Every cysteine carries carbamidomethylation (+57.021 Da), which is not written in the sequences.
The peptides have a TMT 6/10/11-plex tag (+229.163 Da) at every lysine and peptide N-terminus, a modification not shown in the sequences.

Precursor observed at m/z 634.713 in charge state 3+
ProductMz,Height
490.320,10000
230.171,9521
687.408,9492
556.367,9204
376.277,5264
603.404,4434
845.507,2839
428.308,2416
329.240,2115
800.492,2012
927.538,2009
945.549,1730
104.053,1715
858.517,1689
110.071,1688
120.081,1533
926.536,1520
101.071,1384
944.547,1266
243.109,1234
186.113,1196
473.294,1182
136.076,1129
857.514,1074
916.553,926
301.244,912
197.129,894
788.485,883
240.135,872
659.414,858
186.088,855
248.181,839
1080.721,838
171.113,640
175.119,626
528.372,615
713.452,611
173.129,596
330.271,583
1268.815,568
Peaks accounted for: 376.277 [y1 +K]; 490.320 [y2 +N]; 603.404 [y3 +I]; 788.485 [y5 +GQ]; 845.507 [y6 +G]; 329.240 [b1 +V]; 428.308 [b2 +V]; 556.367 [b3 +Q]; 687.408 [b4 +M]; 800.492 [b5 +L]; 857.514 [b6 +G]; 944.547 [b7 +S]; 473.294 [y2-17]; 713.452 [y4-18]; 926.536 [b7-18]; 301.244 [a1]; 528.372 [a3]; 659.414 [a4]; 916.553 [a7]; 171.113 [int(LG)]; 186.088 [int(GQ)]; 243.109 [int(GGQ)]; 101.071 [Q immonium]; 104.053 [M immonium]; 230.171 [whole tag]
Potential peptides:
* VVQMLGSLGGQINK (secure)
Mods: only the fixed ones
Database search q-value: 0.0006
Protein's organism: Homo sapiens
Stretches of unproven order: G10-Q11

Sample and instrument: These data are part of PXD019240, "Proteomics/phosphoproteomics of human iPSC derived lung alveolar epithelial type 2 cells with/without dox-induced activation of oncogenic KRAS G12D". Biological source: Homo sapiens. The sample: strain: iPSC line with NKX2-1 GFP and SFTPC tdTomato reporters; material: iPSC-derived alveolar epithelial type 2 cells; genotype: doxycycline-inducible KRAS G12D in AAVS1; extract: whole proteome; tmt mix: doxycycline vs vehicle. Protein cleavage by trypsin. Which instrument? Q Exactive HF-X. The peak lists were processed by MaxQuant, which moves fragments of known charge to their 1+ m/z.